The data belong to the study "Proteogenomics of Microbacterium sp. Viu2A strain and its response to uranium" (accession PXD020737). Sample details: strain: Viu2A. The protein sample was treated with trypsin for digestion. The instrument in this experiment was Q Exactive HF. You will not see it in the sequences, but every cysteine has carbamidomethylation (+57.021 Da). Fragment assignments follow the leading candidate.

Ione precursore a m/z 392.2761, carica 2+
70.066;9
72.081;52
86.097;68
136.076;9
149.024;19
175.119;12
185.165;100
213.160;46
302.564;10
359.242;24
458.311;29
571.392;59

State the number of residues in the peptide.
The peptide is 7 residues long.

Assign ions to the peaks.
{"y1 +R": 175.119, "y3 +LA": 359.242, "y4 +V": 458.311, "y5 +L": 571.392, "b2 +VL": 213.160, "a2": 185.165, "imm. V": 72.081, "imm. L/I": 86.097}

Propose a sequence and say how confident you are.
VLLVLAR
Reliability: 0.99

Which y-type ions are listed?
y1, y3, y4 and y5.